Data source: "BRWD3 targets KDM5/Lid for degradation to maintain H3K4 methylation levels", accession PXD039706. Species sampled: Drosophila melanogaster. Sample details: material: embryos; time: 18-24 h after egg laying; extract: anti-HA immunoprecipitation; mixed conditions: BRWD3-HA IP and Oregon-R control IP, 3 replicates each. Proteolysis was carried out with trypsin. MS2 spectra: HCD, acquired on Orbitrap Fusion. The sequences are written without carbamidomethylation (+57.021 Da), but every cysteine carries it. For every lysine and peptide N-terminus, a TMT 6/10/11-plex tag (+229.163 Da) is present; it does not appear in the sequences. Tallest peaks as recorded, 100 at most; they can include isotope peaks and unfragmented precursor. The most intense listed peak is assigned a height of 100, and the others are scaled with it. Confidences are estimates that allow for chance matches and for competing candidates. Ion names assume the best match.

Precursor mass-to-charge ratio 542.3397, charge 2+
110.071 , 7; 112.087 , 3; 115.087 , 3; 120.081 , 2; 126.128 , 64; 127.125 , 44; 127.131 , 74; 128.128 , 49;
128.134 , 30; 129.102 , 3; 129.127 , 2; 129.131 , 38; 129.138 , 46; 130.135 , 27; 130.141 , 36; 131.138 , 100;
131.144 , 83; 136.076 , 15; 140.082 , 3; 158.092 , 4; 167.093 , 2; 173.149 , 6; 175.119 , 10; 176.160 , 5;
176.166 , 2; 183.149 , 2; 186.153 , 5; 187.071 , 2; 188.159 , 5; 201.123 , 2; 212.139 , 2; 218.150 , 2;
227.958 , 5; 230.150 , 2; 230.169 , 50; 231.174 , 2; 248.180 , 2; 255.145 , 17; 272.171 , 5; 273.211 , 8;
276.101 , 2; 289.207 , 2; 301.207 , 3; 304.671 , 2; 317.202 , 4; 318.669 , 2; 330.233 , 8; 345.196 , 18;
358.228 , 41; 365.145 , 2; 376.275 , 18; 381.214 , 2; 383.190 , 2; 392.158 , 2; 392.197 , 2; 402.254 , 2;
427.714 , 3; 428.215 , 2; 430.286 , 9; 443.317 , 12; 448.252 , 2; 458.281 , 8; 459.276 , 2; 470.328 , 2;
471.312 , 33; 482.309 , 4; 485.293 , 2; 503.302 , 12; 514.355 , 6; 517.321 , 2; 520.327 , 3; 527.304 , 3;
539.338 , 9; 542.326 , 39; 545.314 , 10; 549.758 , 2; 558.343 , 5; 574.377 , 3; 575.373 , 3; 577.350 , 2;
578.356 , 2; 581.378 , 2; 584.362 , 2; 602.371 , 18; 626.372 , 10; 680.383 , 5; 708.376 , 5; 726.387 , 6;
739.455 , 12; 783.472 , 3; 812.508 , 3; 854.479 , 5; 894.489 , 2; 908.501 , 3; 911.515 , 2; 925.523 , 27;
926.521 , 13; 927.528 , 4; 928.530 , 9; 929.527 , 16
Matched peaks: 175.119 y1+, 272.171 y2+, 482.309 y4+, 581.378 y5+, 783.472 y7+, 301.207 b1+, 402.254 b2+, 503.302 b3+, 602.371 b4+, 812.508 b6+, 158.092 y1-NH3+, 255.145 y2-NH3+, 485.293 b3-H2O+, 584.362 b4-H2O+, 273.211 a1+, 574.377 a4+, 112.087 immonium R-NH3, 230.169 cleaved tag, 126.128 reporter, 127.125 reporter, 127.131 reporter, 128.128 reporter, 128.134 reporter, 129.127 reporter, 129.131 reporter, 129.138 reporter, 130.135 reporter, 130.141 reporter, 131.138 reporter, 131.144 reporter, 231.174 cleaved tag isotope
Ranking:
- ATTVPLPR | 0.99
Mods: only the fixed ones | Molecular formula: C46[13C]4H87N12[15N]O13 | Calculated monoisotopic mass: 1082.6651 Da | Mass error: -0.2 ppm | Protein: Nuclear pore complex protein Nup98-Nup96 (Nup98-96, Q9VCH5) | Position in protein: 1273-1280 | Organism: Drosophila melanogaster | Precursor neutral mass: 1082.665 Da